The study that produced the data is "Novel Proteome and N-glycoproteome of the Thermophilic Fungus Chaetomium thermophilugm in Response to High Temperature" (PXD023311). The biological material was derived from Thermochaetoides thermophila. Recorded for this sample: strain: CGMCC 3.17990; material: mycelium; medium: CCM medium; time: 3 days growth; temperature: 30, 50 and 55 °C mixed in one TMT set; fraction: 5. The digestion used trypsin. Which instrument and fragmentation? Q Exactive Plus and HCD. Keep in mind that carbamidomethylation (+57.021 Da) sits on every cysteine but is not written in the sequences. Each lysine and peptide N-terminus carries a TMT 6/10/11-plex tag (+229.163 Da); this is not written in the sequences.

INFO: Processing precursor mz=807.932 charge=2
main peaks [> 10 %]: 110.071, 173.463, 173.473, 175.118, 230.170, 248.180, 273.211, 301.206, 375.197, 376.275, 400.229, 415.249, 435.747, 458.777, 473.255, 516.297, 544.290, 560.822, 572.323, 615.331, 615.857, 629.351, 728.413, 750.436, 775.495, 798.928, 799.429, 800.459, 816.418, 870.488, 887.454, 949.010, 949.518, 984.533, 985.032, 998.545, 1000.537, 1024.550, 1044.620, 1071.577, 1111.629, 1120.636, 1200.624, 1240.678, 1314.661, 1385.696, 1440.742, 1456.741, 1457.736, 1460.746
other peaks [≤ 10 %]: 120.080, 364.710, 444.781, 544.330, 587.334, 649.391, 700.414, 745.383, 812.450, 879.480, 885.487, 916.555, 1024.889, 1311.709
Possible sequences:
  ANEAIAAQLEAER (prob. 99%)
Chemical formula: C65[13C]4H116N19[15N]O24 | Explained intensity: 51% | Bonds covered: 12 of 12 | Protein's organism: Chaetomium thermophilum | Order not fixed by the main ion series: none
Peak assignments: 175.118 y1, 375.197 y3, 745.383 y6, 816.418 y7, 887.454 y8, 1000.537 y9, 1071.577 y10, 1200.624 y11, 1314.661 y12, 301.206 b1, 415.249 b2, 544.290 b3, 615.331 b4, 728.413 b5, 870.488 b7, 998.545 b8, 1111.629 b9, 1240.678 b10, 1311.709 b11, 1440.742 b12, 273.211 a1, 516.297 a3, 587.334 a4, 700.414 a5, 798.928 prec-H2O(2+), 799.429 prec-NH3(2+), 230.170 tag ion